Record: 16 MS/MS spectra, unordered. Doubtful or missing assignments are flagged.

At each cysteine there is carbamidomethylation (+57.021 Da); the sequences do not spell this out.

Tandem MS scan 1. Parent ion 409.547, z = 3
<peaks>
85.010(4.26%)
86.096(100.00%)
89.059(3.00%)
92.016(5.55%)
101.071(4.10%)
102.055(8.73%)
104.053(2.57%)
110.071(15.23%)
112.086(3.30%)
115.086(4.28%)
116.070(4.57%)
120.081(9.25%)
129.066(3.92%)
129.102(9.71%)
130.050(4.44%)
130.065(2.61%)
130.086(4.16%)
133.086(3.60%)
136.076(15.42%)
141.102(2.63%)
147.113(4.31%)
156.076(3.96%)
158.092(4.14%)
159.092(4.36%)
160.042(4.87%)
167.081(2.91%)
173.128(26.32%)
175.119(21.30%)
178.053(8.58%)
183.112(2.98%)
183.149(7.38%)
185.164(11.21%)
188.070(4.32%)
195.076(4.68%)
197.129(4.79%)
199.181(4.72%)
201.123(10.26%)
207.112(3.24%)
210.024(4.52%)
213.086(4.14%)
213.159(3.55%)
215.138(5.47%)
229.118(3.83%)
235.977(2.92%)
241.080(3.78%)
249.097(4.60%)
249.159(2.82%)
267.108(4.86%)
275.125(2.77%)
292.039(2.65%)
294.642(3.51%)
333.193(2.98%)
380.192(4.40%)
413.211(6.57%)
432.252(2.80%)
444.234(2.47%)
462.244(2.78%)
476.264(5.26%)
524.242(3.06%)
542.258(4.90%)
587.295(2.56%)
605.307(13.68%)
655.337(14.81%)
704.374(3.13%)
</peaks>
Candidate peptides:
1. EEISLLEHEK - high
Order not shown by the fragments: E1-L5, H8-E9
Ions assigned: 86.096: L/I immonium, 102.055: a1, 110.071: H immonium, 129.102: y1-H2O, 130.086: y1-NH3, 147.113: y1, 207.112: y3++, 241.080: b2-H2O, 380.192: LEH internal, 413.211: y3, 476.264: y8-NH3++, 524.242: y4-H2O, 542.258: y4, 655.337: y5

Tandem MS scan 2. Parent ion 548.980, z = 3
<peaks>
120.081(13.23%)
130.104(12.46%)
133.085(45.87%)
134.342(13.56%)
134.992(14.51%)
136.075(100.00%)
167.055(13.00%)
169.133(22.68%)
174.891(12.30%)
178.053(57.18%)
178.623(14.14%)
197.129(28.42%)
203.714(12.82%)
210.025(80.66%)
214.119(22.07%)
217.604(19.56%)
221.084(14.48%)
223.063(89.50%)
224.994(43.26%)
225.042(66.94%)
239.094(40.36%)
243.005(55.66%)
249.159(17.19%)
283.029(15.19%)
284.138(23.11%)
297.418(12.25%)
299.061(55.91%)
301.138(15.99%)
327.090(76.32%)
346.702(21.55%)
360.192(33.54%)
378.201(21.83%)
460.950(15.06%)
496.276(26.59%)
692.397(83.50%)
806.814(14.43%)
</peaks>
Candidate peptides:
1. LYTLVTYVPVTTFK - low
Ions assigned: 120.081: F immonium, 136.075: Y immonium, 249.159: a2, 346.702: y6++, 360.192: b3-H2O, 378.201: b3, 496.276: y4, 692.397: y6

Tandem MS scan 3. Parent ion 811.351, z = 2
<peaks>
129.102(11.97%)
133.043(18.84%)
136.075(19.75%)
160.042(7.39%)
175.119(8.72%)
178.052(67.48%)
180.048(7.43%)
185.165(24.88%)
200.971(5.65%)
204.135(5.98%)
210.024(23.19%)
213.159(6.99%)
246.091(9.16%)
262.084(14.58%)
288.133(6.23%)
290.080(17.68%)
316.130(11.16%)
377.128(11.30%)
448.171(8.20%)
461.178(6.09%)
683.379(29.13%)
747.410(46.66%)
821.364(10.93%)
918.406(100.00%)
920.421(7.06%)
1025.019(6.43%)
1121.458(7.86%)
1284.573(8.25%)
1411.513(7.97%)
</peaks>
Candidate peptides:
1. LVCESDPGCEATQR - high
Order not shown by the fragments: L1-V2, C3-D6, G8-Q13
Ions assigned: 133.043: C(cam) immonium, 175.119: y1, 185.165: a2, 213.159: b2, 821.364: y7, 918.406: y8

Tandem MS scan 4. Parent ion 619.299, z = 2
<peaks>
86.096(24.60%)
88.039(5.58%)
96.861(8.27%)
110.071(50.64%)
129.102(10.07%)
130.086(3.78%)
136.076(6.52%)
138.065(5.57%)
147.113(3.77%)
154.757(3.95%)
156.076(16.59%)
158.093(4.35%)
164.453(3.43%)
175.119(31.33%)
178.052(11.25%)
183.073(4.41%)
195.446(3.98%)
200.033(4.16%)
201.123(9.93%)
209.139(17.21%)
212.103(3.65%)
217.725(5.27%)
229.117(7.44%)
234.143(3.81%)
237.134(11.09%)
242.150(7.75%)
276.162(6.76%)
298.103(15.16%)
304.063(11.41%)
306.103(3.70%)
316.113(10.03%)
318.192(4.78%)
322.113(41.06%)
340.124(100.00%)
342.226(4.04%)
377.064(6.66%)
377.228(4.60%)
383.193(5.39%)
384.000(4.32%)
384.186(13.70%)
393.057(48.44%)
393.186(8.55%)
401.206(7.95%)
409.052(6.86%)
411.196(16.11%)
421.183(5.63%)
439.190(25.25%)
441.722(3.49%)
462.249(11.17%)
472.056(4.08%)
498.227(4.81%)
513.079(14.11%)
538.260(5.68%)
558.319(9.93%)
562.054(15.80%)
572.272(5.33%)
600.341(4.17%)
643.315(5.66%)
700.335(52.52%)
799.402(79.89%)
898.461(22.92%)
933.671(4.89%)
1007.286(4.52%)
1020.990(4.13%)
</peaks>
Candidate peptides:
1. SDHVVGAGNPER - very high
Order not shown by the fragments: S1-H3, G8-E11
Ions assigned: 88.039: D immonium, 110.071: H immonium, 158.093: y1-NH3, 175.119: y1, 209.139: HV-CO internal, 212.103: NP internal, 237.134: HV internal, 322.113: b3-H2O, 340.124: b3, 384.186: y3-NH3, 411.196: a4, 421.183: b4-H2O, 439.190: b4, 498.227: y4-NH3, 538.260: b5, 572.272: y5, 643.315: y6, 700.335: y7, 799.402: y8, 898.461: y9

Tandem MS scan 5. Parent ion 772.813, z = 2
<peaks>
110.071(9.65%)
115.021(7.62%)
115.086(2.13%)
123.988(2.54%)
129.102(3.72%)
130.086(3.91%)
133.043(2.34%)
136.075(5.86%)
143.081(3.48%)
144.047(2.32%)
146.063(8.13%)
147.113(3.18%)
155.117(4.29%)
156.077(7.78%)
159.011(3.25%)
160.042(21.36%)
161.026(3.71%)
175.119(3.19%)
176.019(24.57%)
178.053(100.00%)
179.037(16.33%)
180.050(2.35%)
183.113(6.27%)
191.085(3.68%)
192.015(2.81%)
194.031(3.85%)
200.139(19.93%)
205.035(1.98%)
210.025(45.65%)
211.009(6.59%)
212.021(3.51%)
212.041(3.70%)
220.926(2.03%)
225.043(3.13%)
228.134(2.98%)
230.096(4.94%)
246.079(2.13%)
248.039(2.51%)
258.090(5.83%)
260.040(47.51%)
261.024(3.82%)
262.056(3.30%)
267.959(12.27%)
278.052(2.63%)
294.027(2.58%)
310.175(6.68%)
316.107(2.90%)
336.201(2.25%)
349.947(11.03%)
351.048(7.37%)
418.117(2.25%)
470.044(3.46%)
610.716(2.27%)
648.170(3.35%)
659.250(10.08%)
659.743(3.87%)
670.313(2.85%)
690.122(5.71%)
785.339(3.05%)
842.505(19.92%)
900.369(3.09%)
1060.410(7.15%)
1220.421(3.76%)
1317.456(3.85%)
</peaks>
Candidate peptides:
1. NLPCCDDCSIYK - high
Order not shown by the fragments: N1-L2, C8-I10
Ions assigned: 129.102: y1-H2O, 130.086: y1-NH3, 133.043: C(cam) immonium, 136.075: Y immonium, 147.113: y1, 200.139: a2, 228.134: b2, 310.175: y2, 610.716: y9++, 659.250: y10++, 670.313: y5, 785.339: y6, 900.369: y7, 1060.410: y8, 1220.421: y9

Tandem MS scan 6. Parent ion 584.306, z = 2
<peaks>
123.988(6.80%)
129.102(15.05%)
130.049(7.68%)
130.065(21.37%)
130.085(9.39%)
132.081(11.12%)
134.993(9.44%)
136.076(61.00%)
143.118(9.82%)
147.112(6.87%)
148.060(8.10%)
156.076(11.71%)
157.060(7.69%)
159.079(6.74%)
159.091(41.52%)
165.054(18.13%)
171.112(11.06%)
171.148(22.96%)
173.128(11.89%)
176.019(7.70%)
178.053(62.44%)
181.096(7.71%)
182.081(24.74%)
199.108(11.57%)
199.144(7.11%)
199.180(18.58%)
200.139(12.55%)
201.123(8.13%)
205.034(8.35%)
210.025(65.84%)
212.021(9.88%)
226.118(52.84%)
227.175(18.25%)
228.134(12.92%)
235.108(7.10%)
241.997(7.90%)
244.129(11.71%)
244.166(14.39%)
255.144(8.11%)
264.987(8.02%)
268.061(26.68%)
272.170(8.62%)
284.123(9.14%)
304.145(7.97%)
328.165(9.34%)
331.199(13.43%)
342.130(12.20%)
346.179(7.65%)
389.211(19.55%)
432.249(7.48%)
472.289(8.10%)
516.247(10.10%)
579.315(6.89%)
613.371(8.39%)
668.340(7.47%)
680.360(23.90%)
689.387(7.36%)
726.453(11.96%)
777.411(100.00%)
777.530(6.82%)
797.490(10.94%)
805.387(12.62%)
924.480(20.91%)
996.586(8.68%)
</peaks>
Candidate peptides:
1. GSVFPTFTSPK - very high
Order not shown by the fragments: G1-V3
Ions assigned: 129.102: y1-H2O, 130.085: y1-NH3, 147.112: y1, 226.118: b3-H2O, 244.129: b3, 244.166: y2, 328.165: FPT-H2O internal, 331.199: y3, 346.179: FPT internal, 389.211: y7++, 432.249: y4, 579.315: y5, 680.360: y6, 777.411: y7, 924.480: y8

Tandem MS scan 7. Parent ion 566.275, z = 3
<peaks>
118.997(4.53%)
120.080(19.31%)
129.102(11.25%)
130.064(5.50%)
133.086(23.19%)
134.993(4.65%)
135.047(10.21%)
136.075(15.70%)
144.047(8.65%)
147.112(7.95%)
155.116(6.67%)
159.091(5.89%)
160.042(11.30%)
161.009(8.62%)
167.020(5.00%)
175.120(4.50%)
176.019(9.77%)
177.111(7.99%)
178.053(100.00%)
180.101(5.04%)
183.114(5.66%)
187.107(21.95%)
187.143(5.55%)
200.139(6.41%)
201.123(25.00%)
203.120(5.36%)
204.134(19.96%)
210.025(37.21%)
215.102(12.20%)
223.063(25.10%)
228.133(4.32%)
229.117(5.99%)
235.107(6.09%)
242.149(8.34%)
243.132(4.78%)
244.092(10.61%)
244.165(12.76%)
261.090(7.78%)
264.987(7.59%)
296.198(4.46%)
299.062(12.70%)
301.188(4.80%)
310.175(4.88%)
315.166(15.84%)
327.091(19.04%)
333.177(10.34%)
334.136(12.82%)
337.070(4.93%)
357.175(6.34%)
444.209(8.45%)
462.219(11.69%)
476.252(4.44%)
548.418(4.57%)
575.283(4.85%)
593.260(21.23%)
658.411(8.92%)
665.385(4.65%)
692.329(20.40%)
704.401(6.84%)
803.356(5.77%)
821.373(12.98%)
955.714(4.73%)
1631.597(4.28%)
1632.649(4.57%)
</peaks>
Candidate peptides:
1. LQDFASTIEVMEEGK - very high
Order not shown by the fragments: L1-Q2, F4-A5, S6-I8
Ions assigned: 120.080: F immonium, 129.102: y1-H2O, 147.112: y1, 187.107: y2-NH3, 204.134: y2, 242.149: b2, 315.166: y3-H2O, 333.177: y3, 357.175: b3, 444.209: y4-H2O, 462.219: y4, 575.283: b5, 593.260: y5, 692.329: y6, 803.356: y7-H2O, 821.373: y7

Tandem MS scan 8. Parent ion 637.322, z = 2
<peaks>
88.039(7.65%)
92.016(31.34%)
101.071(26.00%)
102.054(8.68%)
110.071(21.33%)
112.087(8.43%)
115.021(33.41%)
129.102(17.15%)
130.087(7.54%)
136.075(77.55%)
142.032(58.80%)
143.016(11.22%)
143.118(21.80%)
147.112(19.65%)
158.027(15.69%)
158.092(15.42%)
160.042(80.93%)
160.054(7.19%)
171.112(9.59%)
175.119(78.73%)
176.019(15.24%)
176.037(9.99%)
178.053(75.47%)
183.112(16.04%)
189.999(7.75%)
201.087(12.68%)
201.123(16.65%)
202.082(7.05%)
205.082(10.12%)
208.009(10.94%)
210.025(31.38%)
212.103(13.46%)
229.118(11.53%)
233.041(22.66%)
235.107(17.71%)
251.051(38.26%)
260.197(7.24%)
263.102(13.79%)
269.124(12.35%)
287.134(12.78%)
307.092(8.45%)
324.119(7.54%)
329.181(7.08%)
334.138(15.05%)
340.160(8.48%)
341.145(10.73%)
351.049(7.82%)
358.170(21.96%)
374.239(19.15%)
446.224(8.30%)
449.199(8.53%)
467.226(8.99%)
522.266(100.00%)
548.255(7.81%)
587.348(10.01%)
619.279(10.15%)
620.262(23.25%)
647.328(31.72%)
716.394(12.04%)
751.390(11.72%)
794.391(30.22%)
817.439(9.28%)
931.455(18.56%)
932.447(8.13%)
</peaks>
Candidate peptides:
1. IDNNTENVNLK - high
Order not shown by the fragments: I1-D2, N7-V8
Ions assigned: 88.039: D immonium, 102.054: E immonium, 129.102: y1-H2O, 130.087: y1-NH3, 147.112: y1, 201.123: a2, 229.118: b2, 260.197: y2, 374.239: y3, 587.348: y5, 716.394: y6, 817.439: y7

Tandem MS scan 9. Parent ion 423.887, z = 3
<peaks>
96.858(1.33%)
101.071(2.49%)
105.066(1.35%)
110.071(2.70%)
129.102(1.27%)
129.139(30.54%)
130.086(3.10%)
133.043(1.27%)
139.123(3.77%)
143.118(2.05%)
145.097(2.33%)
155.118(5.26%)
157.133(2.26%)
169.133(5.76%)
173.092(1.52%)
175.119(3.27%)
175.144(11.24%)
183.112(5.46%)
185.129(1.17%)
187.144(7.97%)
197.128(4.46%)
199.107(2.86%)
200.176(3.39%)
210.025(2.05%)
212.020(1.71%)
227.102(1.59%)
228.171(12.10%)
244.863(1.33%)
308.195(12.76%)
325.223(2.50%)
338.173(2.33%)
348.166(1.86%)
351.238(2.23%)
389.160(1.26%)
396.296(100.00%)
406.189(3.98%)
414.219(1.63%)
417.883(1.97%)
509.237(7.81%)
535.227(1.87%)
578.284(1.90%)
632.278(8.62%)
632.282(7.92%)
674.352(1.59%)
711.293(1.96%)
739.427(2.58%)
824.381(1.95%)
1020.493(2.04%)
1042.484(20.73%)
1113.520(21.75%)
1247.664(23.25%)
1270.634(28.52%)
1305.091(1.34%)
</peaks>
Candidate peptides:
1. KVLEDYEAFR - low
Ions assigned: 175.119: y1, 200.176: a2, 228.171: b2, 348.166: y8+++, 417.883: precursor-H2O+++, 1042.484: y8

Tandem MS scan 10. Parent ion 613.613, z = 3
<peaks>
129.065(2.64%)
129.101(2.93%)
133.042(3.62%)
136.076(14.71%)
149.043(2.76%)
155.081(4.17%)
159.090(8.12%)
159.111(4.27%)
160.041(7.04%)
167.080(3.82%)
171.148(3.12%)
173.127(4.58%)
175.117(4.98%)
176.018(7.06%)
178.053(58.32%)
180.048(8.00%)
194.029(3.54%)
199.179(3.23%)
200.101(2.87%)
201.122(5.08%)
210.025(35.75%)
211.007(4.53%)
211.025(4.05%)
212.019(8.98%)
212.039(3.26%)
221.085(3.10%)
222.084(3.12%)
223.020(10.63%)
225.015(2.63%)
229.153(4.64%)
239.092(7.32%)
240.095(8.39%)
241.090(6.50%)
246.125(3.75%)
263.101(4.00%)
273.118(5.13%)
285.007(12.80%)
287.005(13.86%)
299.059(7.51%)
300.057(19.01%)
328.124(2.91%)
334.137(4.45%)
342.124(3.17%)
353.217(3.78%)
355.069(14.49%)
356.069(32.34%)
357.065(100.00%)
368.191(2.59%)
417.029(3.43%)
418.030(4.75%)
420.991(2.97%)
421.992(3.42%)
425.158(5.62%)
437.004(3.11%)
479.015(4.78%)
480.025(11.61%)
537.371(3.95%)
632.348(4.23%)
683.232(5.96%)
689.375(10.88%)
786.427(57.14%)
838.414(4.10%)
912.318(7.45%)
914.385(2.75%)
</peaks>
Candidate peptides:
1. M[+15.9949]HHTCPCLPGLACLR - high
Order not shown by the fragments: M1-C5, P6-L8, L11-L14
Ions assigned: 133.042: C(cam) immonium, 175.117: y1, 342.124: b5++, 632.348: y5, 683.232: b5, 689.375: y6, 786.427: y7

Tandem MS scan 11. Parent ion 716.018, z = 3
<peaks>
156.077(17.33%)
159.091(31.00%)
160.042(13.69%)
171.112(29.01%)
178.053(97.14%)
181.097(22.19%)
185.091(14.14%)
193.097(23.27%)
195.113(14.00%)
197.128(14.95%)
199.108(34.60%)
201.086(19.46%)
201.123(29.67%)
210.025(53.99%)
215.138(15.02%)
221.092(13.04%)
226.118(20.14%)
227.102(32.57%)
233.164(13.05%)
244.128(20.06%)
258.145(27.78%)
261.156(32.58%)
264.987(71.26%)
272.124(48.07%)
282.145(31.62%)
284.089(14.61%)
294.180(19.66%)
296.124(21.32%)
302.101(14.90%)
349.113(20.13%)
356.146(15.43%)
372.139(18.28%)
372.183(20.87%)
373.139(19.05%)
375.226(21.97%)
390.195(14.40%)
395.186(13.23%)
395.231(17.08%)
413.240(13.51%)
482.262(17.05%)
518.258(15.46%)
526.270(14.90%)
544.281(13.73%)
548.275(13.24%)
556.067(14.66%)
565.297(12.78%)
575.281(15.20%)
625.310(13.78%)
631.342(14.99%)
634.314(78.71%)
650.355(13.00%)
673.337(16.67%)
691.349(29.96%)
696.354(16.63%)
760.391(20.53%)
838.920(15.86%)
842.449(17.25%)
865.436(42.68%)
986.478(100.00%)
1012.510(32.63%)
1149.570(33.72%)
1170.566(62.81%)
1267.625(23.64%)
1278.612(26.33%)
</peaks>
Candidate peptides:
1. STPTLTMFPPSPEELQENK - high
Order not shown by the fragments: S1-F8, P10-S11, P12-E13, N18-K19
Ions assigned: 244.128: y2-NH3, 258.145: a3, 261.156: y2, 282.145: PPS internal, 356.146: PEE internal, 390.195: y3, 413.240: TPTL internal, 482.262: b5-H2O, 518.258: y4, 544.281: PTLTM internal, 625.310: y11-H2O++, 631.342: y5, 634.314: y11++, 691.349: PTLTMF internal, 760.391: y6, 986.478: y8, 1170.566: y10, 1267.625: y11

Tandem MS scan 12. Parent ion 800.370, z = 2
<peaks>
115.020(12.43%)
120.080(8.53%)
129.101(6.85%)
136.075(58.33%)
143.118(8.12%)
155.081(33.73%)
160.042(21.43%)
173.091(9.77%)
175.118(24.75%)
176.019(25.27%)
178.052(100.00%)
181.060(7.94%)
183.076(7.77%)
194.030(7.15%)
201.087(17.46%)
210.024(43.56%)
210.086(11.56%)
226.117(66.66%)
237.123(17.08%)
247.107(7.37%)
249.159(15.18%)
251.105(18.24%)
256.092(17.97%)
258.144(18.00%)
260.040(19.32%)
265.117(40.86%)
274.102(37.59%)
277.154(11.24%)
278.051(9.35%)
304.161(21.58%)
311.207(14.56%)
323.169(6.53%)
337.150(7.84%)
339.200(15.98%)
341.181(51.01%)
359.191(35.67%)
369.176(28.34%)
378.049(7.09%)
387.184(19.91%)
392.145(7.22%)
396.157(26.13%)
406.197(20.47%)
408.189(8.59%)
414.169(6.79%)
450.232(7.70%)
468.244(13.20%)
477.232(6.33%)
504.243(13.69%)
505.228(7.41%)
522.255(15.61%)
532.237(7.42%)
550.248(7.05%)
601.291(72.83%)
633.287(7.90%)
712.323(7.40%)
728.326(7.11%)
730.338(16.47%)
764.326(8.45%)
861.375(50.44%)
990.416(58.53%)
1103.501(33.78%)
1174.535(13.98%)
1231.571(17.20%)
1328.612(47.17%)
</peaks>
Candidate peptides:
1. EAAPGALEMEPAEER - very high
Order not shown by the fragments: E1-A2, A12-E13
Ions assigned: 173.091: a2, 175.118: y1, 183.076: b2-H2O, 201.087: b2, 226.117: APG internal, 304.161: y2, 339.200: PGAL internal, 341.181: a4, 369.176: b4, 408.189: b5-H2O, 468.244: PGALE internal, 504.243: y4, 601.291: y5, 712.323: y6-H2O, 730.338: y6, 861.375: y7, 990.416: y8, 1103.501: y9, 1174.535: y10, 1328.612: y12

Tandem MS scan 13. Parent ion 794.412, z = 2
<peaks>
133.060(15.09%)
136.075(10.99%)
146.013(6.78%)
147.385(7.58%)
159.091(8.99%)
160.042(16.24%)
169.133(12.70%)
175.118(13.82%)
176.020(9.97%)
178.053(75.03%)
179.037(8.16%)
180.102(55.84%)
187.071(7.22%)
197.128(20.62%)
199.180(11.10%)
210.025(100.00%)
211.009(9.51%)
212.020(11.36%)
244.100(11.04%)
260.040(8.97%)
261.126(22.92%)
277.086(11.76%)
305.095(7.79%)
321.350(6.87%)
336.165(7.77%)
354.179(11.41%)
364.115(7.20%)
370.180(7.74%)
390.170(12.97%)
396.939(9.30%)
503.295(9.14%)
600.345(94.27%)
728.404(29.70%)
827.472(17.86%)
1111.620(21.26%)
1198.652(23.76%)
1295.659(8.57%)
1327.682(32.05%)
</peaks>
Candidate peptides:
1. LM[+15.9949]ESGGGLVQPGASLR - very high
Order not shown by the fragments: L1-M2, G5-L8, G12-L15
Ions assigned: 175.118: y1, 197.128: b2-CH4SO, 261.126: b2, 354.179: QPGA internal, 364.115: M[+15.9949]ES internal, 390.170: b3, 503.295: y5, 600.345: y6, 728.404: y7, 827.472: y8, 1111.620: y12, 1198.652: y13, 1327.682: y14

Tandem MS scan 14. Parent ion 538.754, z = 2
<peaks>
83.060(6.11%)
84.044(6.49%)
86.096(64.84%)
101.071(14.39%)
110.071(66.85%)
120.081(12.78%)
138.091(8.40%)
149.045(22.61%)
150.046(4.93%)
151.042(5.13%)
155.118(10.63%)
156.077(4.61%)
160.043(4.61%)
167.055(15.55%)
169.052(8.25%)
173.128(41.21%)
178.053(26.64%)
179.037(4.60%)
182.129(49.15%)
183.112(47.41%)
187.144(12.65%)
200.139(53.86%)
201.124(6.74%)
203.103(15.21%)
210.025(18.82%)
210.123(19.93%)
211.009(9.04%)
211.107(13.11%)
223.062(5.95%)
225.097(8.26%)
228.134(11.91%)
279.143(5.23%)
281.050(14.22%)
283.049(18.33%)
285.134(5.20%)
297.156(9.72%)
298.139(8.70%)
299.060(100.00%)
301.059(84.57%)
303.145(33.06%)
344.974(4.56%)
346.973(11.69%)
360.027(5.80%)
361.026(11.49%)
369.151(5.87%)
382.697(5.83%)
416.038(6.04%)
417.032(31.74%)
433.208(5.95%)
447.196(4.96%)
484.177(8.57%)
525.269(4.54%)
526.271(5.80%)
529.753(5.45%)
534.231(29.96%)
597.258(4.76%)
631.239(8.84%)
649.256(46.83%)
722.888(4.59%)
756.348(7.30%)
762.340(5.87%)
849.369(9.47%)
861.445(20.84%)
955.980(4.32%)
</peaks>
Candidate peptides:
1. GVASLCQLDN - high
Order not shown by the fragments: G1-A3, C6-N10
Ions assigned: 84.044: Q-NH3 immonium, 86.096: L/I immonium, 101.071: Q immonium, 200.139: a3, 210.123: b3-H2O, 228.134: b3, 297.156: b4-H2O, 529.753: precursor-H2O++, 631.239: y5-H2O, 649.256: y5, 762.340: y6, 849.369: y7

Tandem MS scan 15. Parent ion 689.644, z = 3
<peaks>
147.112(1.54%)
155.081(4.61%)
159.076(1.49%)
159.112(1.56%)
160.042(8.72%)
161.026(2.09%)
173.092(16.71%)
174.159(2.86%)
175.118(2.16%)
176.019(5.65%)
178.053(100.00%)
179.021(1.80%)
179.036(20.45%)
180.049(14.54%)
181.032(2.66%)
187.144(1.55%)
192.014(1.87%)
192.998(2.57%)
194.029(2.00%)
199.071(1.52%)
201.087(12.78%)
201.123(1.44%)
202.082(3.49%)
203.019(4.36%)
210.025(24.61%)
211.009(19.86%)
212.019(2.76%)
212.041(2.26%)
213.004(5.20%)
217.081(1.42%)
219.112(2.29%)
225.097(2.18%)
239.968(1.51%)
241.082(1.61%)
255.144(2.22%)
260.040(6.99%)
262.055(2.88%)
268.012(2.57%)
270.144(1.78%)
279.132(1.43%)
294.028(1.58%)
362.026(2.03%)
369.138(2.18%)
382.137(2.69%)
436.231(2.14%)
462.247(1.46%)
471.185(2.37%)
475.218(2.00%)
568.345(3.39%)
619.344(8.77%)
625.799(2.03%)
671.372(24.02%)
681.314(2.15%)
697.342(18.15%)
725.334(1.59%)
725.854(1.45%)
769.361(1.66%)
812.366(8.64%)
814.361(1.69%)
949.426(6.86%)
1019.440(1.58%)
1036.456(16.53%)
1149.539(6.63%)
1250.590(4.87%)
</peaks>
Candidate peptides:
1. AEESNSAQTLSHDGGFFNR - very high
Order not shown by the fragments: A1-E2, E3-Q8, G14-F16, F17-N18
Ions assigned: 173.092: a2, 175.118: y1, 201.087: b2, 436.231: y3, 475.218: y8++, 625.799: y11++, 681.314: y12-NH3++, 697.342: y6, 812.366: y7, 949.426: y8, 1019.440: y9-NH3, 1036.456: y9, 1149.539: y10, 1250.590: y11

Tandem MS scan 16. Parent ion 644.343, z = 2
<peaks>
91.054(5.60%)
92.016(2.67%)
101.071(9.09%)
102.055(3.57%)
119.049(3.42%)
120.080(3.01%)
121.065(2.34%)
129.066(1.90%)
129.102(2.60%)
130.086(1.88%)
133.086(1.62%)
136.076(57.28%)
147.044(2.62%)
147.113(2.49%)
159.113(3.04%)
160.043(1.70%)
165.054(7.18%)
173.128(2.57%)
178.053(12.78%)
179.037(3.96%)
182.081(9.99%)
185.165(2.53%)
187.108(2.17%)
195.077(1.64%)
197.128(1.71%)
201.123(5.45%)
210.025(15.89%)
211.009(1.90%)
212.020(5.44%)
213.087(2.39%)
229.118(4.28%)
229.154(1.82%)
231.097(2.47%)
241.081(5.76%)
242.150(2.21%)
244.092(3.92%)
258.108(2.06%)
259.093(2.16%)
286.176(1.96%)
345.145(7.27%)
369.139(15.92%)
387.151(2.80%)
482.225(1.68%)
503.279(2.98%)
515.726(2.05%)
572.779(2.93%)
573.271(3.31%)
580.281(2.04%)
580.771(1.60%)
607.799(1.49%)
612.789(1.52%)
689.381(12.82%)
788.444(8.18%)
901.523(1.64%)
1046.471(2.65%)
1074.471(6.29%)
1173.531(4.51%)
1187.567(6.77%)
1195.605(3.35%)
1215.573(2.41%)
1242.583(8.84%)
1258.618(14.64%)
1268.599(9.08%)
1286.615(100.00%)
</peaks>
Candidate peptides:
1. EEQLVSVDQLK - high
Order not shown by the fragments: S6-V7, D8-L10
Ions assigned: 101.071: Q immonium, 102.055: a1, 129.102: y1-H2O, 130.086: y1-NH3, 147.113: y1, 231.097: a2, 241.081: b2-H2O, 259.093: b2, 369.139: b3-H2O, 387.151: b3, 482.225: b4-H2O, 503.279: y4, 689.381: y6, 788.444: y7, 901.523: y8

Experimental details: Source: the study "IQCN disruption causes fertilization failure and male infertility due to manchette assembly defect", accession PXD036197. Sampled organism(s): Mus musculus. The study examines how loss of the IQ-motif protein IQCN causes sperm head defects and fertilization failure. Calmodulin was immunoprecipitated from testes of wild-type and Iqcn knockout mice (two per group) and co-precipitated proteins were quantified label-free by LC-MS to find calmodulin-binding proteins altered by IQCN loss. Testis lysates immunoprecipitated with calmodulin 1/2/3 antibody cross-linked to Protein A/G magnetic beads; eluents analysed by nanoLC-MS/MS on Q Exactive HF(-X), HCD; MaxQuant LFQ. The proteins were cleaved with trypsin. The mass spectrometer used for acquisition was Q Exactive HF. Peaks come from MaxQuant's processed lists, in which most multiply charged fragments are given as 1+.